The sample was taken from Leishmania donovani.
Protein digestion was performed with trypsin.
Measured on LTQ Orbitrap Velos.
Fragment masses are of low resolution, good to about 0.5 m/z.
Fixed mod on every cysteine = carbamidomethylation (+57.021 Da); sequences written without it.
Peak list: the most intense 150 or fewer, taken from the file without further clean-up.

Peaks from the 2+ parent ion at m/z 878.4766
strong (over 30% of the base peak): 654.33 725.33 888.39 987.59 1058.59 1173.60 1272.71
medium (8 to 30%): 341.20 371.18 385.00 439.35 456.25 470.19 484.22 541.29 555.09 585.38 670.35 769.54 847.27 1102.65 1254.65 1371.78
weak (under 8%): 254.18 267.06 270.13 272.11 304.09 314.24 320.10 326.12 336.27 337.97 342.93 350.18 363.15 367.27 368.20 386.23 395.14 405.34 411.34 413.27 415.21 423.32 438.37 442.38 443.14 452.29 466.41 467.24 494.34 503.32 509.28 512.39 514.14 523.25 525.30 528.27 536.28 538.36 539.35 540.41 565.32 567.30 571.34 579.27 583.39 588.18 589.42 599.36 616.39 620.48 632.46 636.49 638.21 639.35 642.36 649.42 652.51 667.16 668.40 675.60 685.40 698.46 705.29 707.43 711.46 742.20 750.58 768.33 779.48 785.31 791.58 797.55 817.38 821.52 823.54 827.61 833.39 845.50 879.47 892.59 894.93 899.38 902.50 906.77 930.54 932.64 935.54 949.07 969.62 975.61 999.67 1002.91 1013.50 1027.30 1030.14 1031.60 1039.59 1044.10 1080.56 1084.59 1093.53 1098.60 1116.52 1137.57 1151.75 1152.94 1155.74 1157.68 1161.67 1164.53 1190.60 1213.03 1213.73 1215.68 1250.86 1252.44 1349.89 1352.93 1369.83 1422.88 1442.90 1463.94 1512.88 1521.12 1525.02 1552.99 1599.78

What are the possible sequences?
1. LAEAVVDAVYAIAEHGK | almost certain, 99%

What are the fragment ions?
1272.71 -> y12 | 1173.60 -> y11 | 888.39 -> y8 | 1058.59 -> y10 | 725.33 -> y7 | 987.59 -> y9 | 654.33 -> y6 | 541.29 -> y5 | 1371.78 -> y13 | 769.54 -> b8 | 484.22 -> b5 | 341.20 -> y3 | 470.19 -> y4 | 385.00 -> b4 | 670.35 -> a7 | 1102.65 -> b11 | 456.25 -> a5 | 1254.65 -> y12-H2O | 698.46 -> b7 | 1031.60 -> b10 | 1215.68 -> b12 | 583.39 -> b6 | 707.43 -> y7-H2O | 1013.50 -> b10-H2O | 367.27 -> b4-H2O | 565.32 -> b6-H2O | 314.24 -> b3 | 1084.59 -> b11-H2O

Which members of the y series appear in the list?
y3, y4, y5, y6, y7, y8, y9, y10, y11, y12 and y13.